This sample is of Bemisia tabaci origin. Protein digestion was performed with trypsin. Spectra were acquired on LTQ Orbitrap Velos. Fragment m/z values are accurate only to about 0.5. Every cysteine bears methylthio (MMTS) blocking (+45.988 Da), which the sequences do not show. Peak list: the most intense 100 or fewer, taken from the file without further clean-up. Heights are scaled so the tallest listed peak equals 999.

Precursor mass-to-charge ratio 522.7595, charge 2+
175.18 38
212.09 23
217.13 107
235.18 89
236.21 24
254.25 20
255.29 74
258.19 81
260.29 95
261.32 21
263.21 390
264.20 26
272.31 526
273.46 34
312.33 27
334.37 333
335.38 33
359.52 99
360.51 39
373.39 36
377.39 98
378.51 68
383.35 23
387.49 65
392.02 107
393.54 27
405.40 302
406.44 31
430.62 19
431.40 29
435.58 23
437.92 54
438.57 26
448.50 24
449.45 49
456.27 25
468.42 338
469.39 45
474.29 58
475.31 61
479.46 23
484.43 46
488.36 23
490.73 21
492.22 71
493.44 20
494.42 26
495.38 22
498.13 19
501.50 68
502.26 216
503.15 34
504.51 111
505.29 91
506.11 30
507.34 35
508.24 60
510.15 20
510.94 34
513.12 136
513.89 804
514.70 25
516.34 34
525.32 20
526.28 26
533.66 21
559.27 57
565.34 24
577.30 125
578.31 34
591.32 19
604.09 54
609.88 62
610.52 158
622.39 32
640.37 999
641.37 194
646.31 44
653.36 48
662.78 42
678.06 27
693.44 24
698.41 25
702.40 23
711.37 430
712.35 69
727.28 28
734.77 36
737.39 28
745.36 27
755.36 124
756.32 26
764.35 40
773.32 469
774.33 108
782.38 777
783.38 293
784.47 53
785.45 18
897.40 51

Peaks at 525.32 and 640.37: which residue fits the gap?
The gap is 115.05, which matches aspartate (D), residue mass 115.03.

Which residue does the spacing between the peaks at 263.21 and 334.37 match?
Observed 71.16, residue mass 71.04, matched to alanine (A).

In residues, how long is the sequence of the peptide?
Peptide length = 10 residues.

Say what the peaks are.
m/z 175.18: y(1)
m/z 272.31: y(2)
m/z 468.42: y(4)
m/z 525.32: y(5)
m/z 640.37: y(6)
m/z 711.37: y(7)
m/z 782.38: y(8)
m/z 392.02: y(8)(2+)
m/z 263.21: b(2)
m/z 334.37: b(3)
m/z 405.40: b(4)
m/z 577.30: b(6)
m/z 773.32: b(8)
m/z 254.25: y(2)-H2O
m/z 622.39: y(6)-H2O
m/z 693.44: y(7)-H2O
m/z 502.26: b(5)-H2O
m/z 559.27: b(6)-H2O
m/z 755.36: b(8)-H2O
m/z 235.18: a(2)
m/z 377.39: a(4)
m/z 513.89: prec-H2O(2+)
m/z 406.44: b(4) M+1
m/z 469.39: y(4) M+1
m/z 503.15: b(5)-H2O M+1
m/z 578.31: b(6) M+1
m/z 641.37: y(6) M+1
m/z 712.35: y(7) M+1
m/z 756.32: b(8)-H2O M+1
m/z 774.33: b(8) M+1
m/z 783.38: y(8) M+1

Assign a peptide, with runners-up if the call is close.
FDAADGPVPR (confidence 99%)

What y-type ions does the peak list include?
y1, y2, y4, y5, y6, y7 and y8.

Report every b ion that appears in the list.
b2, b3, b4, b6 and b8.

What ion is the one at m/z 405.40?
It is b(4) at m/z 405.40: the first 4 residues (FDAA), charge 1+.

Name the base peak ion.
m/z: 640.37 | Ion: y(6) | Description: the last 6 residues (DGPVPR), charge 1+